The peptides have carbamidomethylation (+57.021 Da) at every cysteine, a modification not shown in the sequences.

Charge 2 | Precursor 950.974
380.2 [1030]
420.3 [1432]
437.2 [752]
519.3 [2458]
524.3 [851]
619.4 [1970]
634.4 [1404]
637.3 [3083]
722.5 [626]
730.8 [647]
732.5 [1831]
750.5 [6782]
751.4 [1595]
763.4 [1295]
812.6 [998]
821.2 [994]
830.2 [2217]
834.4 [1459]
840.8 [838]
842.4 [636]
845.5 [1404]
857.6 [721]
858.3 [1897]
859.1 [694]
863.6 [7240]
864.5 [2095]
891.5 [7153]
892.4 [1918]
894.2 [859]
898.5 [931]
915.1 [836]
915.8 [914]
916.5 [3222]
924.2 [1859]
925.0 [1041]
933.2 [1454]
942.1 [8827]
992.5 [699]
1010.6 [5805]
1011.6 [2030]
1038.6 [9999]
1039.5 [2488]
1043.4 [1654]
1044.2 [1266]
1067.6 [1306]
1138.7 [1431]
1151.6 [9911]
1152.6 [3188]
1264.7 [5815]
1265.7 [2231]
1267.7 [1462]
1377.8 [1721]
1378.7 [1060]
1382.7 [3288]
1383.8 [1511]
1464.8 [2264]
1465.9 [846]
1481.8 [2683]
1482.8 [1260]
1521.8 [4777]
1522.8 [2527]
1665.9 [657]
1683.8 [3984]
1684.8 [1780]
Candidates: {"GGAGHGSLIIFGAEDVSDAK": 0.99}
PTMs: none
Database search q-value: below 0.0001
Order taken from the database: A3-G4, S17-D18, A19-K20
Peak annotations: 420.3 -> y4 | 519.3 -> y5 | 634.4 -> y6 | 763.4 -> y7 | 834.4 -> y8 | 891.5 -> y9 | 1038.6 -> y10 | 1151.6 -> y11 | 1264.7 -> y12 | 1377.8 -> y13 | 1464.8 -> y14 | 1521.8 -> y15 | 830.2 -> y16++ | 894.2 -> y18++ | 380.2 -> b5 | 437.2 -> b6 | 524.3 -> b7 | 637.3 -> b8 | 750.5 -> b9 | 863.6 -> b10 | 1010.6 -> b11 | 1067.6 -> b12 | 1138.7 -> b13 | 1267.7 -> b14 | 1382.7 -> b15 | 1481.8 -> b16 | 1683.8 -> b18 | 842.4 -> b18++ | 619.4 -> b8-H2O | 732.5 -> b9-H2O | 845.5 -> b10-H2O | 992.5 -> b11-H2O | 1665.9 -> b18-H2O | 722.5 -> a9 | 942.1 -> precursor-H2O++ | 751.4 -> b9 isotope | 864.5 -> b10 isotope | 892.4 -> y9 isotope | 1011.6 -> b11 isotope | 1039.5 -> y10 isotope | 1152.6 -> y11 isotope | 1265.7 -> y12 isotope | 1378.7 -> y13 isotope | 1383.8 -> b15 isotope | 1465.9 -> y14 isotope | 1482.8 -> b16 isotope | 1522.8 -> y15 isotope | 1684.8 -> b18 isotope

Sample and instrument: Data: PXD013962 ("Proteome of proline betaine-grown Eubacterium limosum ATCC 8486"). Taxonomy: Eubacterium limosum. The sample: strain: ATCC 8486; material: cells; medium: defined medium with 50 mM proline betaine; treatment: growth substrate proline betaine. Cleavage enzyme: trypsin. Measured on Orbitrap Fusion. Expect fragment mass errors of up to 0.5 m/z.